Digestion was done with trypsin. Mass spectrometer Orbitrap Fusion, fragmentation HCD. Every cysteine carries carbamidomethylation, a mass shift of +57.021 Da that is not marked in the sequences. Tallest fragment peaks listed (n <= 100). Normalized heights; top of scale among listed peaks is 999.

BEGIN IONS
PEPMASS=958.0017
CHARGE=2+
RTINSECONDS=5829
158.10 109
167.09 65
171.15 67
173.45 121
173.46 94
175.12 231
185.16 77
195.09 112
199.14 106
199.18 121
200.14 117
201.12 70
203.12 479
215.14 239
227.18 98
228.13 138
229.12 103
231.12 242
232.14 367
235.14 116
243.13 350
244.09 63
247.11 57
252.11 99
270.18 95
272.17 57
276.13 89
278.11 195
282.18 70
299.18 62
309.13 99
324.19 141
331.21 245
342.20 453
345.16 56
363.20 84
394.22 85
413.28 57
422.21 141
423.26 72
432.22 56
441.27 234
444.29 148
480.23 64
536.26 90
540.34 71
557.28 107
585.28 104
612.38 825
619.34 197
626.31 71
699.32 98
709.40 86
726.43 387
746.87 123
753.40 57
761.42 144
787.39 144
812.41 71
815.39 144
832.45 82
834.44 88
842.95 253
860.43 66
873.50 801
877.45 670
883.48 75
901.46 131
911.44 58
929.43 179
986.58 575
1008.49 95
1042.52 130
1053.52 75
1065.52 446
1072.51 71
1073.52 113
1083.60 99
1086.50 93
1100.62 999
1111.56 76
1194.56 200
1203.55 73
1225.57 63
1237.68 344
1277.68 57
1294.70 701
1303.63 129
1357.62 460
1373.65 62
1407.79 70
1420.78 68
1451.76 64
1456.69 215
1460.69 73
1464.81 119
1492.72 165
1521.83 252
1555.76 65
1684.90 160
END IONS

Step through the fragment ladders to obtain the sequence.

The 2+ precursor ion, m/z 958.0017, has neutral mass 1913.989 Da.

y series | from C-terminus | start H2O + H+ (19.018):
y1 175.12: +156.10 = R
y2 232.14: +57.02 = G
y3 331.21: +99.07 = V
y4 444.29: +113.08 = L/I
y6 612.38: +168.09 = possibly A + P
y7 726.43: +114.05 = N
y8 873.50: +147.07 = F
y9 986.58: +113.08 = L/I
y10 1100.62: +114.04 = N
y11 1237.68: +137.06 = H
y12 1294.70: +57.02 = G
y13 1407.79: +113.09 = L/I
y14 1464.81: +57.02 = G
y15 1521.83: +57.02 = G
y16 1684.90: +163.07 = Y
Taking the last y ion from MH+ leaves 230.10 = possibly E + T, or M + V

With a proton (1.007) as the starting point, the b ladder from the N-terminus reads:
b2 231.12: +230.11 = possibly M + V
b? 815.39: +584.27 = a gap, left open
b? 929.43: +114.04 = N
b? 1042.52: +113.09 = L/I
b? 1303.63: +261.11 = possibly F + N

What the steps support is {230.11}YGGLGHNLFN{168.09}LVGR; they leave the rest open. Leu and Ile weigh the same, so both are written L.

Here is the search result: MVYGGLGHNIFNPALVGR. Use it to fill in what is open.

- MV: calculated 230.109, observed 230.11
- PA: calculated 168.090, observed 168.09
Whole peptide: calculated 1913.993 Da, measured 1913.989.

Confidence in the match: confident
Peak annotations: 167.09 int GH-CO, 175.12 y1, 195.09 int GH, 200.14 int NI-CO, 203.12 a2, 228.13 int NI, 231.12 b2, 232.14 y2, 252.11 int HN, 270.18 int LVG, 278.11 int YGG, 282.18 int PAL, 309.13 int GHN, 331.21 y3, 422.21 int LGHN, 444.29 y4, 612.38 y6, 619.34 y11²⁺, 709.40 y7-NH3, 726.43 y7, 761.42 y15²⁺, 787.39 a8, 815.39 b8, 834.44 y16-NH3²⁺, 842.95 y16²⁺, 873.50 y8, 929.43 b9, 986.58 y9, 1042.52 b10, 1083.60 y10-NH3, 1100.62 y10, 1237.68 y11, 1277.68 y12-NH3, 1294.70 y12, 1303.63 b12, 1407.79 y13, 1464.81 y14, 1521.83 y15, 1684.90 y16